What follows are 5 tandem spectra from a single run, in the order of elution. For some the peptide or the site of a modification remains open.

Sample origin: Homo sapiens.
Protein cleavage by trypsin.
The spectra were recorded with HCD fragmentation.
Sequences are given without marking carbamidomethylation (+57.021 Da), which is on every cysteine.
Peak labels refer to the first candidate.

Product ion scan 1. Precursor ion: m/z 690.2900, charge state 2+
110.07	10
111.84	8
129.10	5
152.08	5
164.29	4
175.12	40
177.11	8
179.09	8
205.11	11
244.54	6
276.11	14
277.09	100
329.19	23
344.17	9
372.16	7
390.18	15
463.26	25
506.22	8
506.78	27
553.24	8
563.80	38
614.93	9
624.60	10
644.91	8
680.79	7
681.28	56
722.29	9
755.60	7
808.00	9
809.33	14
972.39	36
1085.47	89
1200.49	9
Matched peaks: 175.12: y1 | 506.22: y4 | 722.29: y6 | 809.33: y7 | 972.39: y8 | 1085.47: y9 | 681.28: precursor-H2O++ | 110.07: imm(H)
Call: [Carbamyl]-HNLYSSESEDR, fairly high

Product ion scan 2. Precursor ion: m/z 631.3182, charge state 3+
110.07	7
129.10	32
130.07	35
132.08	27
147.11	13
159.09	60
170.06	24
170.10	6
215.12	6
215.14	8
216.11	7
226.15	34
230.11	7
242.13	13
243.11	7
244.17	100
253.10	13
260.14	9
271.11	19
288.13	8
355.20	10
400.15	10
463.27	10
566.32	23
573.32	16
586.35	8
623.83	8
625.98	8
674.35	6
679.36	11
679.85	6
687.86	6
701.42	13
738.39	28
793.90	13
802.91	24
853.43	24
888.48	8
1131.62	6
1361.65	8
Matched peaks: 147.11: y1 | 244.17: y2 | 573.32: y5 | 701.42: y6 | 566.32: y10++ | 623.83: y11++ | 687.86: y12++ | 738.39: y13++ | 802.91: y14++ | 853.43: y15++ | 288.13: b2 | 129.10: y1-H2O | 226.15: y2-H2O | 355.20: y3-H2O | 260.14: a2 | 230.11: internal TQ | 159.09: imm(W)
Call: WTETQDSSQKKSLEPK, high

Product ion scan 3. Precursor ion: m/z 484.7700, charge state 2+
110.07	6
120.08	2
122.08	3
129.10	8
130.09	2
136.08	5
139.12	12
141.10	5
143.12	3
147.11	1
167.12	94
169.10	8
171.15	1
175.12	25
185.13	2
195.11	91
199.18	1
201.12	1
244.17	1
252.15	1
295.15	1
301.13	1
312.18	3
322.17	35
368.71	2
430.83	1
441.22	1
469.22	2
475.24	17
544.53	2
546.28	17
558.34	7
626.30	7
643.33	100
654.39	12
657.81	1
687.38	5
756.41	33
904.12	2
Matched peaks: 175.12: y1 | 312.18: y2 | 475.24: y3 | 546.28: y4 | 643.33: y5 | 322.17: y5++ | 756.41: y6 | 295.15: y2-NH3 | 626.30: y5-NH3 | 195.11: b2-H2O | 185.13: a2 | 141.10: internal PA-CO | 169.10: internal PA | 301.13: internal YH | 469.22: internal PAYH | 110.07: imm(H) | 136.08: imm(Y)
Call: [Acetyl]-GLIPAYHR, high

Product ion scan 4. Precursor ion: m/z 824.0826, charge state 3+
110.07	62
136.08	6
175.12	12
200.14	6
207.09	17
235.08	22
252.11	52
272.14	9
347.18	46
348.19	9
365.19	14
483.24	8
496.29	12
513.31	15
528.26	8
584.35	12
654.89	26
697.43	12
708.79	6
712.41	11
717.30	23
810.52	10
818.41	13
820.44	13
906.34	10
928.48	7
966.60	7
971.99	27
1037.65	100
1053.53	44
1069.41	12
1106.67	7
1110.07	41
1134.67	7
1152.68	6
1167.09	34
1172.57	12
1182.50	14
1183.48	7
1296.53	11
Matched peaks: 175.12: y1 | 513.31: y4 | 584.35: y5 | 697.43: y6 | 810.52: y7 | 966.60: y9 | 1037.65: y10 | 1152.68: y11 | 654.89: y12++ | 712.41: y13++ | 820.44: y15++ | 928.48: y17++ | 971.99: y18++ | 1053.53: y19++ | 1110.07: y20++ | 1167.09: y21++ | 252.11: b2 | 365.19: b3 | 528.26: b4 | 717.30: b12++ | 496.29: y4-NH3 | 235.08: b2-NH3 | 347.18: b3-H2O | 708.79: b12-NH3++ | 818.41: precursor-NH3+++ | 272.14: internal DR | 110.07: imm(H) | 136.08: imm(Y)
Call: HNLYSSESEDRN[Deamidated]AGVILAPLQR, high

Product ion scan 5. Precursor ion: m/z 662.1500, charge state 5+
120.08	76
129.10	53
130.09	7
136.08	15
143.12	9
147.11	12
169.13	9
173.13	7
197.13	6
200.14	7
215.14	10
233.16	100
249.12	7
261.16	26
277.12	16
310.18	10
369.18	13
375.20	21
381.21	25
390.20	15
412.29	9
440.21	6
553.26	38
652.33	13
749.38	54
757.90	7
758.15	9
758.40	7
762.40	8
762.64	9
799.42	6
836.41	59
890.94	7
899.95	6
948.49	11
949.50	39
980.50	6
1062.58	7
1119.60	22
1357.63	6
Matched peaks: 147.11: y1 | 310.18: y2 | 381.21: y3 | 553.26: y5 | 652.33: y6 | 749.38: y7 | 375.20: y7++ | 836.41: y8 | 949.50: y9 | 1062.58: y10 | 1119.60: y11 | 261.16: b2 | 390.20: b3 | 129.10: y1-H2O | 130.09: y1-NH3 | 233.16: a2 | 169.13: internal PV-CO | 197.13: internal PV | 200.14: internal AK | 249.12: internal FE-CO | 277.12: internal FE | 369.18: internal PVGD | 412.29: internal KGII | 440.21: internal PVGDA | 120.08: imm(F) | 136.08: imm(Y)
Call: LFELAKDYMNGTGRYTVVKGIISPVGDAYK at M+1, medium or LFELAKDYMN[Deamidated]GTGRYTVVKGIISPVGDAYK, very low